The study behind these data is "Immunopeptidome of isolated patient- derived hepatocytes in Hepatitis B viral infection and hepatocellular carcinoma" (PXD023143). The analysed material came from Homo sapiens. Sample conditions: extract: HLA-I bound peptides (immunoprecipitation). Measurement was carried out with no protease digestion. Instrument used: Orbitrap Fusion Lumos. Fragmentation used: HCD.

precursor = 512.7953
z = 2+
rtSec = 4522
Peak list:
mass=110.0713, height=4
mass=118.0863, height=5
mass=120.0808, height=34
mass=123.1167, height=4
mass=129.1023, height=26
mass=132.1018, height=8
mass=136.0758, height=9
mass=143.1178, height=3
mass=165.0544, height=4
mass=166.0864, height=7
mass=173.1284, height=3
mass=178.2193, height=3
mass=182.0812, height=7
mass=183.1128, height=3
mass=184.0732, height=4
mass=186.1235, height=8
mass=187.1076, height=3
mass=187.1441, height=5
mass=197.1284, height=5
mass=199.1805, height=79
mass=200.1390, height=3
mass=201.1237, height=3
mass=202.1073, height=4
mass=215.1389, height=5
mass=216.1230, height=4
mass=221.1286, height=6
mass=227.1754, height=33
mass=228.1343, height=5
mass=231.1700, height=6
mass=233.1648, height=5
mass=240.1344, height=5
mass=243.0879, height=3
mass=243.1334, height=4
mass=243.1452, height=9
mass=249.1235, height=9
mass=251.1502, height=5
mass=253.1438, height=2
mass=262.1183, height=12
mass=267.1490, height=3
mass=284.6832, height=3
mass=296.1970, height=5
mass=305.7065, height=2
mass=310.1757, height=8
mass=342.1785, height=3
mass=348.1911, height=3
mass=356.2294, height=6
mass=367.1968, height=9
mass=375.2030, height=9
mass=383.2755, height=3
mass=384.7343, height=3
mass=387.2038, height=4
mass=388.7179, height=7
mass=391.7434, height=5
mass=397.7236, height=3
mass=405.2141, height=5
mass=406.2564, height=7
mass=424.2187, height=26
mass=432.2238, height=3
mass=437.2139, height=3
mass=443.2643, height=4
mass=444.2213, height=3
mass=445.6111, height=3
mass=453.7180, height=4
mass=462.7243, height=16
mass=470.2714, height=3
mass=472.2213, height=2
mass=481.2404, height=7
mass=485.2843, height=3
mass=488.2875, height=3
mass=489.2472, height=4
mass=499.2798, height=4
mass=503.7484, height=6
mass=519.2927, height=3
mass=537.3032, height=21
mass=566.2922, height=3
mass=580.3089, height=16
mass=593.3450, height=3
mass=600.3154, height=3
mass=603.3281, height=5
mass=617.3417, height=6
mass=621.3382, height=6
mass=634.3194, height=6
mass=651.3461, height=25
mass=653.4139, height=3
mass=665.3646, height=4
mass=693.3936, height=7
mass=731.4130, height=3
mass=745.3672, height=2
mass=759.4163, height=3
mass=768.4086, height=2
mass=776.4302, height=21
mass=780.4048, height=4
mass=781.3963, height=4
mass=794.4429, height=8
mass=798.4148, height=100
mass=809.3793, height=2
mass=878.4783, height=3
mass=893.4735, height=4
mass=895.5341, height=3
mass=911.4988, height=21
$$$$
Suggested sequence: LLFNLGGKY
Match probability: 99%
Other possibilities: nothing close
Calculated mass: 1023.5753 Da
Precursor mass error: +0.7 ppm
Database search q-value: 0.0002
Protein match: Transmembrane ascorbate-dependent reductase CYB561 (CYB561, P49447)
Protein positions: 183-191
Protein's organism: Homo sapiens
Order not shown by the fragments: none
Interpreted peaks:
mz,ion
798.4148,y7
199.1805,a2
120.0808,immonium F
227.1754,b2
424.2187,y4
651.3461,y6
911.4988,y8
537.3032,y5
262.1183,internal-FN
367.1968,y3
243.1452,internal-GGK
136.0758,immonium Y
375.2030,internal-LFN
310.1757,y2
186.1235,internal-GK
182.0812,y1
356.2294,b3-H2O
634.3194,y6-NH3
228.1343,internal-NL
488.2875,b4
200.1390,internal-NL-CO
470.2714,b4-H2O
432.2238,internal-FNLG
342.1785,internal-NLGG
Another precursor seems to contribute: HLTEVLTLV, 2+, precursor 512.81. Ions: y1 118.0863, y2 231.1700, b2 251.1502, b4 481.2404, b5 580.3089, b6 693.3936, b7 794.4429